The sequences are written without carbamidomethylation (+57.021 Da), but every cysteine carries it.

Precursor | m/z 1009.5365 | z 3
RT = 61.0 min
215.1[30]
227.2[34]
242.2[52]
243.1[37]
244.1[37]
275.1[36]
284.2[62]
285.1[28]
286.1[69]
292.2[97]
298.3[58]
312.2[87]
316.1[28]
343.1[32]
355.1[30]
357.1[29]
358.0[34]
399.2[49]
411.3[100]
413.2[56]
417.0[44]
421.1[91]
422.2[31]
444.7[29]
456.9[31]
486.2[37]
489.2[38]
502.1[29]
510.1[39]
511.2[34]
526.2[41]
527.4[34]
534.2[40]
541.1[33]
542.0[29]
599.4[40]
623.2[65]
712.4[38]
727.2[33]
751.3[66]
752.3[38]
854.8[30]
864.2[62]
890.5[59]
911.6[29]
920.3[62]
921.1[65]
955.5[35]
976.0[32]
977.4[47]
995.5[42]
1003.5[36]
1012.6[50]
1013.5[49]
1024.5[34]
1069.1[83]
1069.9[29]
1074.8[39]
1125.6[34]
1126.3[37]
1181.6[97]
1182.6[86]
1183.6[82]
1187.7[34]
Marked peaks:
312.2  y2
411.3  y3
751.3  y6
995.5  y8
1181.6  y10
864.2  y15 2+
920.3  y16 2+
1012.6  y18 2+
1069.1  y19 2+
1125.6  y20 2+
292.2  b2
534.2  b4
890.5  b7
502.1  b8 2+
1187.7  b10
854.8  y15-H2O 2+
911.6  y16-H2O 2+
752.3  y6 iso1
1182.6  y10 iso1
Likeliest peptide: YKELQDIIAILGMDELGEEDKLVVHR (0.99)
Calculated mass: 3025.5794 Da
Intensity explained: 38%
Bonds covered: 12 of 25
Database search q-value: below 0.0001
From protein: ATP synthase subunit beta (atpD, P37809)
Species: Bacillus subtilis

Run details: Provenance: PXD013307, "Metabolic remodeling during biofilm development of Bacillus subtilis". The sample derives from Bacillus subtilis subsp. subtilis NCIB 3610 = ATCC 6051 = DSM 10. Sample details: strain: NCIB 3610; material: pellicle biofilm cells; time: 32 h. Proteolytic enzyme: trypsin. These are HCD spectra. Expect fragment mass errors of up to 0.5 m/z.